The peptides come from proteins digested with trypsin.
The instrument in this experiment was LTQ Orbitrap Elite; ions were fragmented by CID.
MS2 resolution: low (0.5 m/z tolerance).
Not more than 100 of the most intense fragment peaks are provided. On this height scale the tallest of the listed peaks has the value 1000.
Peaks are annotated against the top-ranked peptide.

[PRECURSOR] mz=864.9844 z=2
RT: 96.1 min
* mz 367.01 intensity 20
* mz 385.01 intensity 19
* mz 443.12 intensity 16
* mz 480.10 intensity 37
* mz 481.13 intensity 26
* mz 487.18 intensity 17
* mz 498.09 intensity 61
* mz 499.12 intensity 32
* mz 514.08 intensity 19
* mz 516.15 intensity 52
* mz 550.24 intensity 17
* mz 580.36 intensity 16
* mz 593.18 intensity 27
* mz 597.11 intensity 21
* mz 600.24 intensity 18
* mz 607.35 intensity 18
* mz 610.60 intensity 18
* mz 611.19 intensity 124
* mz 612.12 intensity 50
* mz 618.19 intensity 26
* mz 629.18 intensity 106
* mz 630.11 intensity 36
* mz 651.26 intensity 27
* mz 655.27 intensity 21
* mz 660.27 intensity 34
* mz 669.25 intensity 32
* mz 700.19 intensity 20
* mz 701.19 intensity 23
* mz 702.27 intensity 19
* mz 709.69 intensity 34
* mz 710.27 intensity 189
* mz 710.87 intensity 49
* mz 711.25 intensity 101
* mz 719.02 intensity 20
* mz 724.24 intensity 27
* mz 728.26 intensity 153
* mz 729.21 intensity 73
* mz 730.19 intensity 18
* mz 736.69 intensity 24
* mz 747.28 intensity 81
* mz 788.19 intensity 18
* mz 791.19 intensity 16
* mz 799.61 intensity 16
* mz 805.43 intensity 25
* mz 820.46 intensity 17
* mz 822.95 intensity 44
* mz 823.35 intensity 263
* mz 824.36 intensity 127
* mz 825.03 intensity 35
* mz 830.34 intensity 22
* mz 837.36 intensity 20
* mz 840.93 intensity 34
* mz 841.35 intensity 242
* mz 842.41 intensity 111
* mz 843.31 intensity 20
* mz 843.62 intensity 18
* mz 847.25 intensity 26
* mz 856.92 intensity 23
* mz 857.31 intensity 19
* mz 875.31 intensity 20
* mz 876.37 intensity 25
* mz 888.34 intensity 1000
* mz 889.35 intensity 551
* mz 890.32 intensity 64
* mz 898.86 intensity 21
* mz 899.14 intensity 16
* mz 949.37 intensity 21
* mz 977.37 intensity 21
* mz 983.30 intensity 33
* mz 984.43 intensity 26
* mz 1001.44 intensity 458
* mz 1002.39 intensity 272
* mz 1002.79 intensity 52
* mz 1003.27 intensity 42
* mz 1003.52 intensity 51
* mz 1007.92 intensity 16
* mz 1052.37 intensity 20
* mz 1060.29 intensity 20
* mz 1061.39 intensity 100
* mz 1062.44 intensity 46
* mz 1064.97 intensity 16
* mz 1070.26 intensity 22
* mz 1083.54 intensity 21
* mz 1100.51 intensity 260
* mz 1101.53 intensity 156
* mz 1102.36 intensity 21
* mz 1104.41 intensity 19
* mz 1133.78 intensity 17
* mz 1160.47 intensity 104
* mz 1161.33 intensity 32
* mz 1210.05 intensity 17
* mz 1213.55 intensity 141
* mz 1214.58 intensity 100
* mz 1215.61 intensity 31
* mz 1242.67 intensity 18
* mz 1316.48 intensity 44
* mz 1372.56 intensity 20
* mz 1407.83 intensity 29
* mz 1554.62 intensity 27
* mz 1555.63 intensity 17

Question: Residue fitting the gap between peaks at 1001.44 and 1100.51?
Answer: gap=99.07; residue=valine (V); residue mass=99.07

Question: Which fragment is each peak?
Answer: 498.09 b5-18 | 516.15 b5 | 611.19 b6-18 | 612.12 b6-18 isotope | 629.18 b6 | 630.11 b6 isotope | 660.27 y5-17 | 710.27 b7-18 | 728.26 b7 | 729.21 b7 isotope | 823.35 b8-18 | 824.36 b8-18 isotope | 841.35 b8 | 842.41 b8 isotope | 888.34 y7 | 889.35 y7 isotope | 1001.44 y8 | 1002.39 y8 isotope | 1052.37 b10 | 1083.54 y9-17 | 1100.51 y9 | 1101.53 y9 isotope | 1213.55 y10 | 1214.58 y10 isotope | 1554.62 b14 | 1555.63 b14 isotope

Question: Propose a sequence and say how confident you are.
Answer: SVDTLIVIPNQNLFR - 0.99